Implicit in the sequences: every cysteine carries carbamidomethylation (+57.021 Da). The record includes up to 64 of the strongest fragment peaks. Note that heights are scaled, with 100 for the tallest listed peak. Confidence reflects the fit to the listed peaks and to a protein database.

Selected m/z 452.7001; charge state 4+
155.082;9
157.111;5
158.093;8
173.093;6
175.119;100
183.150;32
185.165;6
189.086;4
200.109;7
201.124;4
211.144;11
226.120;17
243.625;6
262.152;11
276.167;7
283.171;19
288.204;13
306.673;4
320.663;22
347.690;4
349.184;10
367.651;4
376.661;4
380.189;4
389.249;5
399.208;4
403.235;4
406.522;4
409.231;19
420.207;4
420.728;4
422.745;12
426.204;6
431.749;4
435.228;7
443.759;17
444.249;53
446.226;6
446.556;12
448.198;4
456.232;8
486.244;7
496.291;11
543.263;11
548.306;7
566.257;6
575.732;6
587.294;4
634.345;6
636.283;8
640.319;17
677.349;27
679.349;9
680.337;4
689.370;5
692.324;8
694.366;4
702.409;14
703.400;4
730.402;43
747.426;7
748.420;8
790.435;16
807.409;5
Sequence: EASEHTNHFDPSGHSR (0.90)
Modifications: none | Molecular formula: C74H106N26O28 | Cleavages seen: 6 of 15 | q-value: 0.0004 | Protein match: Nuclear protein 1 (A0A8R2LXA7) | Protein positions: 38-53 | Taxon: Bombyx mori | Precursor neutral mass: 1806.771 Da
Annotation:
ion	m/z
y1-H2O	157.111
y1-NH3	158.093
a2	173.093
y1	175.119
y3^2	200.109
y2	262.152
y6^2	320.663
y3	399.208
precursor-H2O^4	448.198
y4	456.232
y5	543.263
b10-H2O^2	575.732
y6	640.319

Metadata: The sample is from Bombyx mori. The sample: material: whole animal; time: pupa, day 3 post-pupation; stage: pupa. Cleaved with trypsin. The instrument was Orbitrap Exploris 480, and the fragmentation method was HCD.